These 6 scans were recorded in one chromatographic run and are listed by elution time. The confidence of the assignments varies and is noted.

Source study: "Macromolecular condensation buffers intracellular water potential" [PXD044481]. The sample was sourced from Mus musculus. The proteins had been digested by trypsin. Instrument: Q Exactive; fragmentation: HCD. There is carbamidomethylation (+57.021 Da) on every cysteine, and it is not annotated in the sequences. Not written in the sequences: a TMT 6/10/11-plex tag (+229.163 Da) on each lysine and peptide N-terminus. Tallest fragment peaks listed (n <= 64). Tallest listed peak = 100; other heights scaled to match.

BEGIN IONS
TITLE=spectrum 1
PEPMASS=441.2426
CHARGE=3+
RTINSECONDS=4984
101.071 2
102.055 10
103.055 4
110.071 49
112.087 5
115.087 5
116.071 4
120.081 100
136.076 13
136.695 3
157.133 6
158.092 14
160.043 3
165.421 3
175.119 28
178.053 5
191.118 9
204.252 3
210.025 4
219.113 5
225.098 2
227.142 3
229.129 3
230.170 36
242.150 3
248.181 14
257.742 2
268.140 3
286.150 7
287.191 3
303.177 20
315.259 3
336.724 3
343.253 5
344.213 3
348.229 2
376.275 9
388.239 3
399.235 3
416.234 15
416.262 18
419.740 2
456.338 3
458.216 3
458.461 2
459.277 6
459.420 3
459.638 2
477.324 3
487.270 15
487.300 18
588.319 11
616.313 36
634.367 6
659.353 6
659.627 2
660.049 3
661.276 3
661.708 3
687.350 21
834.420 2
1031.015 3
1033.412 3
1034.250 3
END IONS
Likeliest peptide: GEAEAFAIGAR picked at isotope +1
Estimated probability: 0.99
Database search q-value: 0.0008
Interpreted peaks: imm E = 102.055; imm R-NH3 = 112.087; imm F = 120.081; y1-NH3 = 158.092; y1 = 175.119; internal-AF-CO = 191.118; internal-AF = 219.113; y2-NH3 = 229.129; intact tag = 230.170; internal-AIG = 242.150; y3-NH3 = 286.150; b1 = 287.191; y3 = 303.177; a2 = 388.239; y4-NH3 = 399.235; b2 = 416.234; y4 = 416.262; a3 = 459.277; b3 = 487.270; y5 = 487.300; a4 = 588.319; b4 = 616.313; y6 = 634.367; a5 = 659.353; b5 = 687.350; b6 = 834.420

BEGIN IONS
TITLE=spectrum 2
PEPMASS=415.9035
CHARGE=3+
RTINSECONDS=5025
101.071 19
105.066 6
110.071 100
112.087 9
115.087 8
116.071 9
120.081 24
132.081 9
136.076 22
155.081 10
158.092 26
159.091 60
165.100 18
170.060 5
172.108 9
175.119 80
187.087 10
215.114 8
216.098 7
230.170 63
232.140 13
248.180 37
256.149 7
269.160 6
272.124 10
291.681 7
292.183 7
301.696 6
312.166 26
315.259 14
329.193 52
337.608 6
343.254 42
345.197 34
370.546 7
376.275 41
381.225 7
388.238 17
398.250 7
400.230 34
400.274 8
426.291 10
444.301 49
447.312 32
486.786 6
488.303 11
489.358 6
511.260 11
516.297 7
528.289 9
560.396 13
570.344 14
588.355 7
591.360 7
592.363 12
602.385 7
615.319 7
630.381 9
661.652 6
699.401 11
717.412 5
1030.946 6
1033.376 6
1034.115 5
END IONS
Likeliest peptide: LTWSQAPGR picked at isotope +1
Estimated probability: 0.99
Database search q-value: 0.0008
Interpreted peaks: imm Q = 101.071; imm R-NH3 = 112.087; internal-PG = 155.081; y1-NH3 = 158.092; imm W = 159.091; y3 2+ = 165.100; y1 = 175.119; y2-NH3 = 215.114; internal-SQ = 216.098; intact tag = 230.170; y2 = 232.140; y3-NH3 = 312.166; a1 = 315.259; y3 = 329.193; b1 = 343.254; y4 = 400.230; b2-H2O = 426.291; b2 = 444.301; y5-NH3 = 511.260; y5 = 528.289; a3 = 602.385; y6 = 615.319; b3 = 630.381; b4-H2O = 699.401; b4 = 717.412

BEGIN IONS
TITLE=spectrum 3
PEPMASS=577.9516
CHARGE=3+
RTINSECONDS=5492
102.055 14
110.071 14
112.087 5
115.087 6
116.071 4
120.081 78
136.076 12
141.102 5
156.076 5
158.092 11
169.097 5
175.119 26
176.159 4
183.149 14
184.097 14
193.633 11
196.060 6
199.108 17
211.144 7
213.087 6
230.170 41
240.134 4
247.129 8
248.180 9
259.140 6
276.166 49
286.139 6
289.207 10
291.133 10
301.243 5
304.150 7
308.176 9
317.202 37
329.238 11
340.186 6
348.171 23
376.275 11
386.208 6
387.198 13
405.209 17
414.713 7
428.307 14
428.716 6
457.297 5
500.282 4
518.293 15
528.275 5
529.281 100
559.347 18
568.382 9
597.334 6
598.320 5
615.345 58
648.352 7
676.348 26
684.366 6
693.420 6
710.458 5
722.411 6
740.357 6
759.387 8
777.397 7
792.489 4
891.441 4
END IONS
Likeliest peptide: SPDFTNEN(-nh3)PLETR
Estimated probability: 0.50
Other contenders: SPDFTN(-nh3)ENPLETR (0.20)
Interpreted peaks for the first candidate: imm E = 102.055; imm R-NH3 = 112.087; imm F = 120.081; y1-NH3 = 158.092; y1 = 175.119; internal-PL-CO = 183.149; internal-PL = 211.144; internal-PD = 213.087; intact tag = 230.170; y2-NH3 = 259.140; y2 = 276.166; a1 = 289.207; y5 2+ = 308.176; b1 = 317.202; internal-PLE = 340.186; y6-NH3 2+ = 348.171; y3-H2O = 387.198; y3 = 405.209; y4-H2O = 500.282; y4 = 518.293; b3 = 529.281; y5-H2O = 597.334; y5-NH3 = 598.320; y5 = 615.345; a4 = 648.352; b4 = 676.348; b5-H2O = 759.387; b5 = 777.397; b6 = 891.441

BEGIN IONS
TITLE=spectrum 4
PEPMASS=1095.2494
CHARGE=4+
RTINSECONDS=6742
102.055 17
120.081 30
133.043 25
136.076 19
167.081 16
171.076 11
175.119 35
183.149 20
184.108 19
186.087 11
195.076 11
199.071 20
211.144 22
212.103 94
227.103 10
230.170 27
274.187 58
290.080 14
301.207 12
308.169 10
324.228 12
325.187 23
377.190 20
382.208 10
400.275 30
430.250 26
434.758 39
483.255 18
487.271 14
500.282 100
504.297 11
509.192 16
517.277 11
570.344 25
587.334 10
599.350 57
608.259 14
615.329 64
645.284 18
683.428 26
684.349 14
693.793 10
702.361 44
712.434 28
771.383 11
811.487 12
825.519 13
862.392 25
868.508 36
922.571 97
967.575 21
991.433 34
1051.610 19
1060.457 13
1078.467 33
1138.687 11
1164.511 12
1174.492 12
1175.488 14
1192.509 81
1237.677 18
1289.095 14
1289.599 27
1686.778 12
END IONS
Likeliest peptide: AEGQSCESNPNLGYPCNHVM(ox)LSCCEGEEPLIVPEVR picked at isotope +1
Estimated probability: 0.65
Other contenders: AEGQSCESNPNLGYP(ox)CNHVMLSCCEGEEPLIVPEVR picked at isotope +1 (0.15)
Interpreted peaks for the first candidate: imm E = 102.055; imm C(cam) = 133.043; imm Y = 136.076; y1 = 175.119; internal-PL-CO = 183.149; internal-NP-CO = 184.108; internal-GQ = 186.087; internal-PL = 211.144; internal-NP = 212.103; internal-EP = 227.103; intact tag = 230.170; y2 = 274.187; internal-CE = 290.080; b1 = 301.207; internal-PLI = 324.228; internal-PNL = 325.187; internal-PNLG = 382.208; b2 = 430.250; y4-NH3 = 483.255; b3 = 487.271; y4 = 500.282; internal-PCNH = 509.192; a4 = 587.334; y5 = 599.350; internal-PCNHV = 608.259; b4 = 615.329; b5-H2O = 684.349; b5 = 702.361; y6 = 712.434; y7 = 825.519; b6 = 862.392; y8 = 922.571; b7 = 991.433; y9 = 1051.610; b8-H2O = 1060.457; b8 = 1078.467; a9 = 1164.511; b9-H2O = 1174.492; b9-NH3 = 1175.488; b9 = 1192.509; y11 = 1237.677; y14 = 1686.778

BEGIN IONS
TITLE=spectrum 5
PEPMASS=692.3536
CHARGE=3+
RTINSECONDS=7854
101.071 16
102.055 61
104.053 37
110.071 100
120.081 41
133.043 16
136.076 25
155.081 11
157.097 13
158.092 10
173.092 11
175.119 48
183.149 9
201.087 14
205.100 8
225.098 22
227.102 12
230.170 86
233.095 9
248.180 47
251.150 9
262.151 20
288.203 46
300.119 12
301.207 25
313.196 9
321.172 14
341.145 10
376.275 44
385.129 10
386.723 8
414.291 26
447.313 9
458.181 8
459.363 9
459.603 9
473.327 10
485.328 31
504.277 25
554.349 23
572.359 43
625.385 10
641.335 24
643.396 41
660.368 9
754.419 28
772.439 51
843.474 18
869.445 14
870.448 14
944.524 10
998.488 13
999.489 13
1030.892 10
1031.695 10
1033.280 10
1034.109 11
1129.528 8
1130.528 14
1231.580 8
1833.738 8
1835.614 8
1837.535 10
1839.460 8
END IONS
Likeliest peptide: ALASAEATMEDLHSEIR picked at isotope +2
Estimated probability: 0.99
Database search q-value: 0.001
Interpreted peaks: imm E = 102.055; imm M = 104.053; imm H = 110.071; internal-AT-H2O = 155.081; y1-NH3 = 158.092; internal-AT = 173.092; y1 = 175.119; internal-AE = 201.087; internal-TM-CO = 205.100; internal-HS = 225.098; intact tag = 230.170; internal-TM = 233.095; internal-LH = 251.150; y2 = 288.203; b1 = 301.207; y5 2+ = 321.172; b2 = 414.291; b3 = 485.328; y4 = 504.277; b4-H2O = 554.349; b4 = 572.359; b5-H2O = 625.385; y5 = 641.335; b5 = 643.396; y6 = 754.419; b6 = 772.439; b7 = 843.474; y7 = 869.445; y7 isotope = 870.448; b8 = 944.524; y8 = 998.488; y8 isotope = 999.489; y9 = 1129.528; y9 isotope = 1130.528

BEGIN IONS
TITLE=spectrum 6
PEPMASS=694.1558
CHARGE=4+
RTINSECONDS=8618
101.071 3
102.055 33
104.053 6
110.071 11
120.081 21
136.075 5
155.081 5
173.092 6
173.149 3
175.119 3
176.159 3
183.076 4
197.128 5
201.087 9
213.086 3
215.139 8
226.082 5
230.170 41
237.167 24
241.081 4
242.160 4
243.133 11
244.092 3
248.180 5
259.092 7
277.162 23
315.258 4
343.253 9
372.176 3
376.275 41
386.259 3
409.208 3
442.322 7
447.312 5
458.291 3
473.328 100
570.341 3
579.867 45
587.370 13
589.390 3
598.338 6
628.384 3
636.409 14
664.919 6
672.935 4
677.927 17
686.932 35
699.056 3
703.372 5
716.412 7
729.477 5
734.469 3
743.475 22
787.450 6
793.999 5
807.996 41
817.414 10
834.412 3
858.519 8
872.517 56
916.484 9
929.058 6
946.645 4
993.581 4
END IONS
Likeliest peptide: LVFKPDLTLEEIEAENPK picked at isotope +1
Estimated probability: 0.99
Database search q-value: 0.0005
Interpreted peaks: imm E = 102.055; imm F = 120.081; internal-EA-CO = 173.092; internal-EA-H2O = 183.076; internal-LT-H2O = 197.128; internal-EA = 201.087; internal-PD = 213.086; internal-LT = 215.139; internal-EN-H2O = 226.082; intact tag = 230.170; y2 2+ = 237.167; internal-EE-H2O = 241.081; internal-LE = 243.133; internal-EN = 244.092; internal-EE = 259.092; a1 = 315.258; b1 = 343.253; internal-LEE = 372.176; y1 = 376.275; b2 = 442.322; y2 = 473.328; y3-NH3 = 570.341; b6 2+ = 579.867; y3 = 587.370; b3 = 589.390; b7 2+ = 636.409; b8-H2O 2+ = 677.927; b8 2+ = 686.932; y4 = 716.412; b9-H2O 2+ = 734.469; b9 2+ = 743.475; y5 = 787.450; b10 2+ = 807.996; b11 2+ = 872.517; y6 = 916.484; b12 2+ = 929.058; b4 = 946.645; b13 2+ = 993.581